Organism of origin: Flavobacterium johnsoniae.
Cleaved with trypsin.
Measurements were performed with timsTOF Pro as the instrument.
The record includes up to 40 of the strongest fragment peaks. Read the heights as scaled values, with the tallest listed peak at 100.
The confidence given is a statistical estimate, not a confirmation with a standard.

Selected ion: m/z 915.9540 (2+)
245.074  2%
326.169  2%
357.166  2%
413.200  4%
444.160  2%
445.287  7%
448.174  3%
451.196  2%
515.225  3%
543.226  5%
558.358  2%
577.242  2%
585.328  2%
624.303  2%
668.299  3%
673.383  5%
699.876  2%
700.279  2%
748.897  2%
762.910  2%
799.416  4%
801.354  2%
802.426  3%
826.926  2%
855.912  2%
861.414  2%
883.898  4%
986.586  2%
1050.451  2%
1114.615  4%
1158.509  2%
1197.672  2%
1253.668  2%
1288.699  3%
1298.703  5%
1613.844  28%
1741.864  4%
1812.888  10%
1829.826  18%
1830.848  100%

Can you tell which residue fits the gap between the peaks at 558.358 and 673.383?
The peaks are 115.025 apart, matching aspartate (D) with residue mass 115.027.

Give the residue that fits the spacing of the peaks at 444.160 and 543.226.
Taking the difference yields 99.066, in agreement with valine (V), residue mass 99.068.

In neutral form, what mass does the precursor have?
From (m/z − 1.00728) × 2 we get 1829.893 Da.

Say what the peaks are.
444.160 (b4), 543.226 (b5), 558.358 (y5), 673.383 (y6), 802.426 (y7), 1114.615 (y10), 1158.509 (b11), 1288.699 (y12), 1613.844 (y15), 1741.864 (b16)

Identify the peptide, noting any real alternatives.
1) GC[Carbamidomethyl]PEVSSQALEDLKVQA - 0.99

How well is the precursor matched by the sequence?
The mass error is +5.7 ppm, as the calculated m/z is 915.9487.